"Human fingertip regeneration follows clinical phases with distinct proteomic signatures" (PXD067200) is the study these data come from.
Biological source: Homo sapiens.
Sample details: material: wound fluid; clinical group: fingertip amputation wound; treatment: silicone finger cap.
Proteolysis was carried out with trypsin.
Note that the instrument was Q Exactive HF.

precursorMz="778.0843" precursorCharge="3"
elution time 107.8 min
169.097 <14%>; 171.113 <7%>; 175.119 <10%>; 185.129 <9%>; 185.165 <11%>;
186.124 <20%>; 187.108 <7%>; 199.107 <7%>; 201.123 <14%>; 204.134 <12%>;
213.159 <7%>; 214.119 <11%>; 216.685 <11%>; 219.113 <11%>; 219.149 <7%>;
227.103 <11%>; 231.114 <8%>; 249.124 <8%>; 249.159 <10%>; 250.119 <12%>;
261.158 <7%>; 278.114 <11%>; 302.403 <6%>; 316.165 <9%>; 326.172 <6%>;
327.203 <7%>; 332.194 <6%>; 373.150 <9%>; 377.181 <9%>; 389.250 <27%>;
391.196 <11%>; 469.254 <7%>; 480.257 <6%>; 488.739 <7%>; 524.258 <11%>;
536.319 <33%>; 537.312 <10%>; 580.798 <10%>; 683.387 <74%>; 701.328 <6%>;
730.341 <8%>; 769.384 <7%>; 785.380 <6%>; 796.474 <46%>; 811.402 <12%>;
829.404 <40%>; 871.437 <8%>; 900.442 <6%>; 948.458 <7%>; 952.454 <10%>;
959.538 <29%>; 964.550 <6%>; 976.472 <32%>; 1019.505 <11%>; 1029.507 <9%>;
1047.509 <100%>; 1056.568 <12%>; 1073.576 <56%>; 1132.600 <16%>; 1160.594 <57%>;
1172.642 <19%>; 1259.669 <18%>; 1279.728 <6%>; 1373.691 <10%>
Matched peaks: 204.134 [y1], 261.158 [y2], 389.250 [y3], 536.319 [y4], 683.387 [y5], 796.474 [y6], 959.538 [y7], 1073.576 [y8], 1172.642 [y9], 730.341 [b6], 829.404 [b7], 976.472 [b8], 488.739 [b8^2+], 1047.509 [b9], 524.258 [b9^2+], 1160.594 [b10], 580.798 [b10^2+], 1259.669 [b11], 1373.691 [b12], 186.124 [y1-H2O], 187.108 [y1-NH3], 249.124 [b4-NH3^2+], 811.402 [b7-H2O], 1029.507 [b9-H2O], 1132.600 [a10], 185.129 [AL internal], 185.165 [LV-CO internal], 201.123 [TV internal], 213.159 [LV internal], 214.119 [VN internal], 219.113 [FA internal], 250.119 [NY-CO internal], 278.114 [NY internal], 327.203 [LVN internal], 332.194 [FAL internal], 377.181 [VNY internal], 391.196 [NYI internal], 480.257 [FFKG internal]
Candidates, best first:
#1 ELDRDTVFALVNYIFFKGK(+57.02)	toss-up
#2 ELDRDTVFALVNYIFFK(+57.02)GK	long shot
Precursor neutral mass: 2331.231 Da